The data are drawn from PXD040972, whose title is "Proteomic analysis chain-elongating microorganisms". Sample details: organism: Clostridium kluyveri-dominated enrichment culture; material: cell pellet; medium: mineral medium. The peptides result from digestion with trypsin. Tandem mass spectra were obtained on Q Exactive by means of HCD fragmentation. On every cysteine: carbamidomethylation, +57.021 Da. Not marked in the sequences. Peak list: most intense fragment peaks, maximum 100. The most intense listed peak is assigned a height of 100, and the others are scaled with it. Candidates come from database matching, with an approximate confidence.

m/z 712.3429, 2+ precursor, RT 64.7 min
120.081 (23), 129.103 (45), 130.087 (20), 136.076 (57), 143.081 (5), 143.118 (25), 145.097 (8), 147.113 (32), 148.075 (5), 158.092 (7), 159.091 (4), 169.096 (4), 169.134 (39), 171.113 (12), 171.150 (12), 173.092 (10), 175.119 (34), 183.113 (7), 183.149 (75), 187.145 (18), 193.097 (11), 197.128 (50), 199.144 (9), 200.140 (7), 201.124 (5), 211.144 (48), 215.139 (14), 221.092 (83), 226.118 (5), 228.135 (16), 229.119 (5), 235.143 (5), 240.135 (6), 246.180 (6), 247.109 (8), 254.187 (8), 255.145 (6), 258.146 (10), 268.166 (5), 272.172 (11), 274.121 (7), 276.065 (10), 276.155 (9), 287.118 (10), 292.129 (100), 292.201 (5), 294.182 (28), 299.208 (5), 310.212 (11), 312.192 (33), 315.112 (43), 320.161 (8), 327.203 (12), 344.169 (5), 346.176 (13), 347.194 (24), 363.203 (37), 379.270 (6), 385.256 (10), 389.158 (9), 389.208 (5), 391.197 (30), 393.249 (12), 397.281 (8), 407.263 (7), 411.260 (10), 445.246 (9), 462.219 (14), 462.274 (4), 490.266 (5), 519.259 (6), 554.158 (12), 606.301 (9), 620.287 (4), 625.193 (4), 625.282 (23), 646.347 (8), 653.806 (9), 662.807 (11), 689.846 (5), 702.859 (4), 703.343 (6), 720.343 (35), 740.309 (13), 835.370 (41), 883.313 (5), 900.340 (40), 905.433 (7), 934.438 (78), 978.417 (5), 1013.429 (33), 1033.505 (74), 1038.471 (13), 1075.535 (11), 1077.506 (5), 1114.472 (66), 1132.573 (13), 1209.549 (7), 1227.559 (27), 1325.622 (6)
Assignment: VPLTICDYDAEK
Chance of being right: 99%
Mods: only the fixed ones
Chemical formula: C62H98N14O22S
Theoretical neutral mass: 1422.6701 Da
Precursor mass error: +0.8 ppm
Share of listed intensity explained: 36%
Bonds covered: 11 of 11
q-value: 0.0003
Precursor neutral mass: 1422.671 Da
Stretches of unproven order: none
Peak labels: 1114.47 [y9], 136.08 [immonium Y], 197.13 [b2], 129.10 [y1-H2O], 900.34 [y7], 169.13 [a2], 1013.43 [y8], 312.19 [internal PLT], 147.11 [y1], 294.18 [internal PLT-H2O], 1227.56 [y10], 347.19 [y3], 625.28 [y5], 130.09 [y1-NH3], 462.22 [y4], 740.31 [y6], 393.25 [b4-H2O], 554.16 [internal CDYD], 310.21 [b3], 662.81 [y11++], 258.15 [y2-H2O], 411.26 [b4], 653.81 [y11-H2O++], 276.16 [y2], 1209.55 [y10-H2O], 703.34 [parent-H2O++], 883.31 [y7-NH3], 292.20 [b3-H2O]